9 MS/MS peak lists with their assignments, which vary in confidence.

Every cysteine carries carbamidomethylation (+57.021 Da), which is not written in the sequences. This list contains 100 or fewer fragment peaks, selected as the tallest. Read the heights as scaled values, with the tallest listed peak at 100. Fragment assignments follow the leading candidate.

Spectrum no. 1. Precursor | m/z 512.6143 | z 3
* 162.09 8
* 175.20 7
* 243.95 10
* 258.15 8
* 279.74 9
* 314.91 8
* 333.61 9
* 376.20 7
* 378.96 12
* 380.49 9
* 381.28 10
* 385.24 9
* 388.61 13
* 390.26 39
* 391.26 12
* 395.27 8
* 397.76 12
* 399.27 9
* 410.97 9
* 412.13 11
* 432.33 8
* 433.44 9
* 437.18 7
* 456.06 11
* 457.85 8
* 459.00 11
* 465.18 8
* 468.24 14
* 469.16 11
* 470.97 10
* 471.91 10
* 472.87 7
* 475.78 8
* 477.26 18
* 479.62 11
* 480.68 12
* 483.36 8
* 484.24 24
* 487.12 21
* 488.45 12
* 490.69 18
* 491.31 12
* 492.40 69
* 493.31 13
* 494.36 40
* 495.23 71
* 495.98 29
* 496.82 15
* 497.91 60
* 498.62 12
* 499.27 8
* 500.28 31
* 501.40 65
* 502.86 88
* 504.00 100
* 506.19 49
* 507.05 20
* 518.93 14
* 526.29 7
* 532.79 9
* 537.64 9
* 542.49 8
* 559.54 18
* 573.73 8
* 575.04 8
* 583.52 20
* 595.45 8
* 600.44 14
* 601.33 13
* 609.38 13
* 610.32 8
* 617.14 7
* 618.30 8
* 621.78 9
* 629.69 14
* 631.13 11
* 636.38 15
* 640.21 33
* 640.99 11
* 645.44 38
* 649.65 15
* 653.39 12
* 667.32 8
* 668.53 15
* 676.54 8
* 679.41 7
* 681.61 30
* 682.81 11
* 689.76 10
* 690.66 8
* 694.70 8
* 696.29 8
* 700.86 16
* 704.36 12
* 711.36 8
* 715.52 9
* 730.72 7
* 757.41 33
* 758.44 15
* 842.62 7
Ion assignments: no assignments
Call: unidentified

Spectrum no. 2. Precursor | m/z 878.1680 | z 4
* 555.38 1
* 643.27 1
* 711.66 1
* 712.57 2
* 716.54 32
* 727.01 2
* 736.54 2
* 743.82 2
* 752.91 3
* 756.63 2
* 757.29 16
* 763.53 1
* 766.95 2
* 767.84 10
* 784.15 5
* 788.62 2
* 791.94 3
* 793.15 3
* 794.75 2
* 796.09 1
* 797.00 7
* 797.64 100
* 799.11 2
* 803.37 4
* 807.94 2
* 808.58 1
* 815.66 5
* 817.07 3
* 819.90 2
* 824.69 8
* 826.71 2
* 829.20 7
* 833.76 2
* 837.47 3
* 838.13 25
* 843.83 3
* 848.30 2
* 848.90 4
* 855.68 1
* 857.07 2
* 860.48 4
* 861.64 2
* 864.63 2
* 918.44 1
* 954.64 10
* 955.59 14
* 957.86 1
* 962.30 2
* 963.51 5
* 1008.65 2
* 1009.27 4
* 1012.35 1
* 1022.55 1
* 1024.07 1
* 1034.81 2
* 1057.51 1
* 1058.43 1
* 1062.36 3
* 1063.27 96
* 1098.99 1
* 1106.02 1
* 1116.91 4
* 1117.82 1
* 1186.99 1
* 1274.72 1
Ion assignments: no assignments
Call: unidentified

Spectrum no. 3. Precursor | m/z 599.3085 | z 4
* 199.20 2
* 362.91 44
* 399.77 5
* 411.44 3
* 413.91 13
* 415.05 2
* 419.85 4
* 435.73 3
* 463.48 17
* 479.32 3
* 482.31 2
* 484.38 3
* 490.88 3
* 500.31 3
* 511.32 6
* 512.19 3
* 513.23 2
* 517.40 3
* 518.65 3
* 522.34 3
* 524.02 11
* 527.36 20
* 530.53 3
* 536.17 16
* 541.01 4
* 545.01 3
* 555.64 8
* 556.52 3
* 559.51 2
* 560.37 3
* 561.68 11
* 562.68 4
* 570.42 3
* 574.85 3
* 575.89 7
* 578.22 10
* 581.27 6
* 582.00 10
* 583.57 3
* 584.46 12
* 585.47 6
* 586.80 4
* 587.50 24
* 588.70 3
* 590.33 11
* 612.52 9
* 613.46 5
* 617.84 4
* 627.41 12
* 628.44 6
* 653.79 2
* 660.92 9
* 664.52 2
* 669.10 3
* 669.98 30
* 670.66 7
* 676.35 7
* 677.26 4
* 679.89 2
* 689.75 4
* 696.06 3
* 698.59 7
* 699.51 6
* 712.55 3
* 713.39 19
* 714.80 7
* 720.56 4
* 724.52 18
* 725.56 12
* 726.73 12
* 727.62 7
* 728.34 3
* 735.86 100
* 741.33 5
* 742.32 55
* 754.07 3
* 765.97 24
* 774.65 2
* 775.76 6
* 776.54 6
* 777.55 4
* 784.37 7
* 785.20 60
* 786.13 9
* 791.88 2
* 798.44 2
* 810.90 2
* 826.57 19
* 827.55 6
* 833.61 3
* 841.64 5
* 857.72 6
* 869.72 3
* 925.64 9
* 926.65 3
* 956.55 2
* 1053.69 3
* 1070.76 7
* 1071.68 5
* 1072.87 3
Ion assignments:
735.86	y20^3+
925.64	b16^2+
726.73	b19^3+
527.36	y5-H2O
Call: (ac)-M(ox)TAVISREGEKIM(ox)LDTPVMAK
ID confidence: unlikely, 30%
Next best: (ac)-M(ox)TAVISREGEKIMLDTPVM(ox)AK, unlikely, 10%; (ac)-MTAVISREGEKIM(ox)LDTPVM(ox)AK, unlikely, 5%

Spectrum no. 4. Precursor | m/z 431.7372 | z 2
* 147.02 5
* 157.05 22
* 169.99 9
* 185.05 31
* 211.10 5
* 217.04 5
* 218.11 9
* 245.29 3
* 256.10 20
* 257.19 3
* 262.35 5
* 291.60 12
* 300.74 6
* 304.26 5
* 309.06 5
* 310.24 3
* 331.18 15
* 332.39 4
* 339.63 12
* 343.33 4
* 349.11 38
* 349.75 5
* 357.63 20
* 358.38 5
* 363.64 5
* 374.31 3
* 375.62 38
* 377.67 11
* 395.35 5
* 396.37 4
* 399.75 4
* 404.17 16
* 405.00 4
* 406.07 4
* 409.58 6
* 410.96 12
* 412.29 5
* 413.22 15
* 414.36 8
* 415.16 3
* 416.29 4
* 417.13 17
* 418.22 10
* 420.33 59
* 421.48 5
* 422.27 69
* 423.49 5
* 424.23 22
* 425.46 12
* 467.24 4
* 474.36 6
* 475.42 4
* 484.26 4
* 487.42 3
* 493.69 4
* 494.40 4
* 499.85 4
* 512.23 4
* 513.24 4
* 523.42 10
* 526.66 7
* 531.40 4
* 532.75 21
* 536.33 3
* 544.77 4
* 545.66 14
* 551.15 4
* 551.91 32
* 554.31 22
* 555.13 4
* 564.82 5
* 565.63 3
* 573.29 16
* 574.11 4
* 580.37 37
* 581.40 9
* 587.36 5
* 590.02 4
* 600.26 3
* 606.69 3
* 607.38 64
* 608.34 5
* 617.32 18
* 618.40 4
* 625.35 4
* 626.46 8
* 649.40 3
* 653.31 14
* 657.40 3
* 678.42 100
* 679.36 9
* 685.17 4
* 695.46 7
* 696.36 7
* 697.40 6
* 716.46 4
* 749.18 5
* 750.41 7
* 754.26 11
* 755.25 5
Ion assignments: no assignments
Call: no reliable match

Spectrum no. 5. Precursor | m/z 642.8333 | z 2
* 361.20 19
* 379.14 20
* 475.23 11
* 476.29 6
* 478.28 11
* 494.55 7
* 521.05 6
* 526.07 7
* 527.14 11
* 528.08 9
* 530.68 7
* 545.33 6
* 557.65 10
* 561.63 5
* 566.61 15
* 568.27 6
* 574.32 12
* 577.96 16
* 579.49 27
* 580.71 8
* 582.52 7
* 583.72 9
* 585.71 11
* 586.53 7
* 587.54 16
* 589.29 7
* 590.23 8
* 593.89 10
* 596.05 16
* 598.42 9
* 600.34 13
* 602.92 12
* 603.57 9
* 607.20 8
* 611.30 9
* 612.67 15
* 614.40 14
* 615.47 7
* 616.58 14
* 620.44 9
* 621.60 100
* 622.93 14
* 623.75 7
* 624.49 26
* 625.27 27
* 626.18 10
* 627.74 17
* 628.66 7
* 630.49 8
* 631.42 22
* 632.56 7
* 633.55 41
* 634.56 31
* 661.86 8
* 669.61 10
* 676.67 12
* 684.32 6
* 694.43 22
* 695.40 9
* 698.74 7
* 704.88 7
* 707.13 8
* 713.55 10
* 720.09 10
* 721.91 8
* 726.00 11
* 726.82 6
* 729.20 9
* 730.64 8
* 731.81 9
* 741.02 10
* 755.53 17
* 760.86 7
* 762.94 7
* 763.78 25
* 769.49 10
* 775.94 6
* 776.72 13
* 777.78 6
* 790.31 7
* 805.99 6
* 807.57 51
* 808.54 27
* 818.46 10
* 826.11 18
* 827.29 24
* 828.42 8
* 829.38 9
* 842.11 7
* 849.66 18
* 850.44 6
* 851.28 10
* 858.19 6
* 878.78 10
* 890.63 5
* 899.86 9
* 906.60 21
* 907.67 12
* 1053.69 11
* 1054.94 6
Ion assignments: no assignments
Call: no peptide assigned

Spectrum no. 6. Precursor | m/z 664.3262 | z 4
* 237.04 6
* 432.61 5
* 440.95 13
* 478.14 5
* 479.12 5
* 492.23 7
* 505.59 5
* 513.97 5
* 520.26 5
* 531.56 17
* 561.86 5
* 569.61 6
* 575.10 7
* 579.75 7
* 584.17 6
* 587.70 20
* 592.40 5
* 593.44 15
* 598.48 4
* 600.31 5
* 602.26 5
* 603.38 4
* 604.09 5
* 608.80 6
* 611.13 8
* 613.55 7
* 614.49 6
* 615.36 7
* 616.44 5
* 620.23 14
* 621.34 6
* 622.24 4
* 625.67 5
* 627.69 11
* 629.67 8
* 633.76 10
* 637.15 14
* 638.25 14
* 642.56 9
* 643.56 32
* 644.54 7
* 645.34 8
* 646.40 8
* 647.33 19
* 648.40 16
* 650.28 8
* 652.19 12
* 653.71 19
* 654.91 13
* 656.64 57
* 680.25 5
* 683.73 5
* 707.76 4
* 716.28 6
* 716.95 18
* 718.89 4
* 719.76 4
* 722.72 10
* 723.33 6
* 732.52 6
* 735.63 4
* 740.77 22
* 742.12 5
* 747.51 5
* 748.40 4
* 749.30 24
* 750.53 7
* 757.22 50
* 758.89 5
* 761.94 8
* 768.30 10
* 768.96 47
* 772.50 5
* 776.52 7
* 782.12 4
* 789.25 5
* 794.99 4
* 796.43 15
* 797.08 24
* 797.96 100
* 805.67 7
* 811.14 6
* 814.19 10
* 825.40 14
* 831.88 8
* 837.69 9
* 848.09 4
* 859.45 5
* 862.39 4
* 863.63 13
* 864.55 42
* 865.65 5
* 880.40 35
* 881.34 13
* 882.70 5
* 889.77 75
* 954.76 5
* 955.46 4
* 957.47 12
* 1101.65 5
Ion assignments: no assignments
Call: not identified

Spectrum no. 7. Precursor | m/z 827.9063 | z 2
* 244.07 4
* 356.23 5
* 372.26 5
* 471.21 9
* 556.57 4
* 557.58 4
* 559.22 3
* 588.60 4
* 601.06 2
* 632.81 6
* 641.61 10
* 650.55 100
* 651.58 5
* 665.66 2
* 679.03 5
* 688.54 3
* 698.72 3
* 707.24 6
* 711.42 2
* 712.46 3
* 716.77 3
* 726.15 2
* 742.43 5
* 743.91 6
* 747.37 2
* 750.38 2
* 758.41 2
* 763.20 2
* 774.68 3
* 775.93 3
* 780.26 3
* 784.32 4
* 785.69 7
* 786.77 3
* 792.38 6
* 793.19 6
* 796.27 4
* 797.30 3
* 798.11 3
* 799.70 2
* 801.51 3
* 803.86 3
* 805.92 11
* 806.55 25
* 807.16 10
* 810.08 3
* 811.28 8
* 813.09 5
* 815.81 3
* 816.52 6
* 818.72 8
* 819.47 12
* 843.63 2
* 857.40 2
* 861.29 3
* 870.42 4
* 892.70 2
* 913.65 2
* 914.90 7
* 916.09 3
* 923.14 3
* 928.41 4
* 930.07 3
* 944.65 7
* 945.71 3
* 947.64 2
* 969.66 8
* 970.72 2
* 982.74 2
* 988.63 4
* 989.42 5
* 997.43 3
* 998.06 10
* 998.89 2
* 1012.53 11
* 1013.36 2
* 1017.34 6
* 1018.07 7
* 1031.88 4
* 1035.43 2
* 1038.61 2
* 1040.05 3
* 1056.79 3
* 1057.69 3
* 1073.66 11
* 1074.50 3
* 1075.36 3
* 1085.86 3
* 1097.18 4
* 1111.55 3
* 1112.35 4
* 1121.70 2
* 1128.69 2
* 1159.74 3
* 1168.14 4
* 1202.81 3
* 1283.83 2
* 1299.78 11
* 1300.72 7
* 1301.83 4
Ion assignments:
372.26	y3
556.57	y5
944.65	y9
1073.66	y10
1202.81	y11
1299.78	y12
650.55	y12^2+
356.23	b3
711.42	b6
641.61	y12-H2O^2+
818.72	parent-H2O^2+
945.71	y9 isotope
1074.50	y10 isotope
1300.72	y12 isotope
Call: (-nh3)-CVLPEEDSGELAKPK
ID confidence: confident, 98%
Molecular formula: C71H115N17O26S; Monoisotopic mass: 1653.7920 Da; Mass error: +3.7 ppm; Protein: Serine-threonine kinase receptor-associated protein (Strap, Q9Z1Z2)

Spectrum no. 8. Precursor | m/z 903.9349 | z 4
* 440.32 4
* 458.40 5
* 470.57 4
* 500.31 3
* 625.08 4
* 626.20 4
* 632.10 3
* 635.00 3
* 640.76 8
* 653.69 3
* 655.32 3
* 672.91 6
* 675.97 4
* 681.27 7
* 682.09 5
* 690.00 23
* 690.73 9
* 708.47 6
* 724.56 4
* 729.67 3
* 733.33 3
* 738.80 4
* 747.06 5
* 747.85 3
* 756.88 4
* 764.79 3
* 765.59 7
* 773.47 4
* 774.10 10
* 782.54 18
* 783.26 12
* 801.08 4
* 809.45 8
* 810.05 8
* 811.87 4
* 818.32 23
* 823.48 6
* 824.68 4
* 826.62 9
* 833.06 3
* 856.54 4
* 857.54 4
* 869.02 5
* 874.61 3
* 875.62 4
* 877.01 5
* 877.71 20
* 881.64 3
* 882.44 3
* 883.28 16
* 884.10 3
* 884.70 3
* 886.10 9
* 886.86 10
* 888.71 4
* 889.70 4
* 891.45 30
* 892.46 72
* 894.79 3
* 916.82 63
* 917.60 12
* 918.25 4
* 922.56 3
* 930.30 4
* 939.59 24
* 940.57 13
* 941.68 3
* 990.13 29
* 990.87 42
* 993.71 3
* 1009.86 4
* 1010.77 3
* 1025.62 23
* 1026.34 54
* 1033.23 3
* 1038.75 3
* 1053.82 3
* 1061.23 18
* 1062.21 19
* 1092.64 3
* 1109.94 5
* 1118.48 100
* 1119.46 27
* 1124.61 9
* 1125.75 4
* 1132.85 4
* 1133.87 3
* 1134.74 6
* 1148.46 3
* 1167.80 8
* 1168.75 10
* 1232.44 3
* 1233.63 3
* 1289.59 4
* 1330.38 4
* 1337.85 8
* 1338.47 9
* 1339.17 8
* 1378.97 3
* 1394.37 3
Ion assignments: no assignments
Call: none found

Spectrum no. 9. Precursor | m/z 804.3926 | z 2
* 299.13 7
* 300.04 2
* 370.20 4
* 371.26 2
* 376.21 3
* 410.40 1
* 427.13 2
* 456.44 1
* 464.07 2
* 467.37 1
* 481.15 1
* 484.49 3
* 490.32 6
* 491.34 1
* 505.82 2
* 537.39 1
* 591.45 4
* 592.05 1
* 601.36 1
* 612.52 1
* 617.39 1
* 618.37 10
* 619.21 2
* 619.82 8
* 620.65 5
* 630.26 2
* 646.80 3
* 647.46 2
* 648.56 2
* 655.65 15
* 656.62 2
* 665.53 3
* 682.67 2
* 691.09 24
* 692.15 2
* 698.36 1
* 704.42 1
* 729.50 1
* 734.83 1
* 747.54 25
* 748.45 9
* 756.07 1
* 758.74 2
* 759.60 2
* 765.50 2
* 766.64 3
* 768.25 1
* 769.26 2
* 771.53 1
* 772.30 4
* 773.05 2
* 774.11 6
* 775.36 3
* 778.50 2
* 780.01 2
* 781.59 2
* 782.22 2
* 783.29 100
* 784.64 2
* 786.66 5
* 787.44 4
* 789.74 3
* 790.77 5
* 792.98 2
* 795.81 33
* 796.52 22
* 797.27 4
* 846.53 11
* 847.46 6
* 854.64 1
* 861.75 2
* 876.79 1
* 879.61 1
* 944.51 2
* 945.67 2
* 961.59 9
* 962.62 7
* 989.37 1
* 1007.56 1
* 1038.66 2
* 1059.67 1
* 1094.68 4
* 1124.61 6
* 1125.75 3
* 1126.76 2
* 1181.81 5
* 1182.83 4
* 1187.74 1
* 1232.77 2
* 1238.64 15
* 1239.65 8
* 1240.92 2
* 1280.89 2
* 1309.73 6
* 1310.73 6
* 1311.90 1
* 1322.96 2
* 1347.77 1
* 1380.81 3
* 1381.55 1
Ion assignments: no assignments
Call: no peptide assigned

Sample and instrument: Source organism: Mus musculus. Instrument for these spectra: LTQ Orbitrap Elite. Fragment tolerance: 0.5 m/z.